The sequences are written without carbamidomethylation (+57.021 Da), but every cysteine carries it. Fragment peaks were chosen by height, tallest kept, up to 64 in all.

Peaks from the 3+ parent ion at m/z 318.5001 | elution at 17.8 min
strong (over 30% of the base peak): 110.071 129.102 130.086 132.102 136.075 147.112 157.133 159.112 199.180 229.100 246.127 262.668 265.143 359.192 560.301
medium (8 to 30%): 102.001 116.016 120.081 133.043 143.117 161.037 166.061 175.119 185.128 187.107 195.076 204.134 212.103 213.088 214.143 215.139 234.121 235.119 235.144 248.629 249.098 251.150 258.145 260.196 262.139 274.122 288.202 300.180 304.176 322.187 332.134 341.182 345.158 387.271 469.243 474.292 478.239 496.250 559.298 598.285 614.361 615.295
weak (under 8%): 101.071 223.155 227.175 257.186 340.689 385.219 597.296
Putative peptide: CLAIHPDK (high)
PTMs: only the fixed ones
Molecular formula: C41H68N12O12S
Calculated mass: 952.4800 Da
Matched intensity: 35%
Bonds covered: 6 of 7
Protein match: Echinoderm microtubule-associated protein-like 4 (EML4, Q9HC35)
Position in protein: 314-321
Organism: Homo sapiens
Observed mass: 952.478 Da
Stretches of unproven order: C1-L2
Marked peaks:
110.071  imm(H)
129.102  y1-H2O+
130.086  y1-NH3+
133.043  a1+
147.112  y1+
246.127  a2+
248.629  y4++
262.139  y2+
274.122  b2+
322.187  int AIH
340.689  y6++
341.182  y3-H2O+
345.158  b3+
359.192  y3+
478.239  y4-H2O+
496.250  y4+

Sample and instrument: organism=Homo sapiens. Conditions of this sample: run type: fraction series; strain: MHCC97H; material: cells; health: hepatocellular carcinoma; method: Q Exactive, data-dependent LC-MS/MS. Fragmented by HCD.